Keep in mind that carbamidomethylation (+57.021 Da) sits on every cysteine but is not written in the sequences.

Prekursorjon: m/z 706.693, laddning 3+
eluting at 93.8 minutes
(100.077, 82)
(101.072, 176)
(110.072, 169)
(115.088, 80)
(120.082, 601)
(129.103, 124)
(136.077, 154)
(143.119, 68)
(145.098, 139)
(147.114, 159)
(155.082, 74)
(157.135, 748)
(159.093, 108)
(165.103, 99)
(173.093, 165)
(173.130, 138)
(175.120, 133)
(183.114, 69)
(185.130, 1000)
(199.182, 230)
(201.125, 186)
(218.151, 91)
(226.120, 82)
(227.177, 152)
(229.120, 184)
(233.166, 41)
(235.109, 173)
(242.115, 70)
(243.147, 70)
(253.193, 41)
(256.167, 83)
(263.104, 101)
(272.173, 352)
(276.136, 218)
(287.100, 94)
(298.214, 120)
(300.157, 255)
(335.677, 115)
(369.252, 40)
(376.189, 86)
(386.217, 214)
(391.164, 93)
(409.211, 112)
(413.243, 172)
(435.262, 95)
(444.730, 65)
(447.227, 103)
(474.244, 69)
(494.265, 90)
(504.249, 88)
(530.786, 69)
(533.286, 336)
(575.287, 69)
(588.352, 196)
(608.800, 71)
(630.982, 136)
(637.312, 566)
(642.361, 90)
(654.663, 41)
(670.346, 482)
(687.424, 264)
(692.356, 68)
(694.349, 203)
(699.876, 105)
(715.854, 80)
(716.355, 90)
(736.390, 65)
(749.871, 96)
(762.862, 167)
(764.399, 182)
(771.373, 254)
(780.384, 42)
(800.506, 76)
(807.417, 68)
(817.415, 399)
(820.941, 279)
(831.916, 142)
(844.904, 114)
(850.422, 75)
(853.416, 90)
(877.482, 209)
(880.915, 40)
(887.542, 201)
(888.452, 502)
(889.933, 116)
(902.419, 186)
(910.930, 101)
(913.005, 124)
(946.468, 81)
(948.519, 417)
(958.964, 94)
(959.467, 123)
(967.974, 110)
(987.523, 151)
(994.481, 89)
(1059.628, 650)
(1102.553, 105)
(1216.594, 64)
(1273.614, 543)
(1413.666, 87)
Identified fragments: [(175.12, "y1"), (272.17, "y2"), (386.22, "y3"), (533.29, "y4"), (670.35, "y5"), (335.68, "y5++"), (817.42, "y6"), (409.21, "y6++"), (888.45, "y7"), (444.73, "y7++"), (987.52, "y8"), (494.27, "y8++"), (1102.55, "y9"), (1216.59, "y10"), (608.80, "y10++"), (1273.61, "y11"), (637.31, "y11++"), (715.85, "y12++"), (853.42, "y14++"), (910.93, "y15++"), (185.13, "b2"), (298.21, "b3"), (413.24, "b4"), (1413.67, "y12-NH3"), (771.37, "y13-NH3++"), (844.90, "y14-NH3++"), (902.42, "y15-NH3++"), (958.96, "y16-NH3++"), (994.48, "y17-NH3++"), (716.36, "b13-NH3++"), (157.14, "a2"), (201.13, "internal LD-CO"), (229.12, "internal LD"), (235.11, "internal DF-CO"), (263.10, "internal DF"), (276.14, "internal FQ"), (287.10, "internal GND"), (300.16, "internal ALD"), (376.19, "internal LDF"), (391.16, "internal DFQ"), (447.23, "internal ALDF"), (504.25, "internal LDFQ"), (101.07, "Imm-Q"), (110.07, "Imm-H"), (120.08, "Imm-F"), (959.47, "y16-NH3++ iso1")]
Top candidate: IALDFQR[Deamidated]GNDVAFHFNPR (99%)
PTMs: citrullination on R7
Chemical formula: C96H140N28O27
Intensity explained: 60%
Backbone bonds with an ion: 15 of 17
Source protein: Galectin-3 (LGALS3, P17931)
Residues: 145-162

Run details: The sample originates from Homo sapiens. Recorded for this sample: material: saliva; clinical group: healthy; fraction: 7. The peptides result from digestion with trypsin. Ions fragmented via HCD.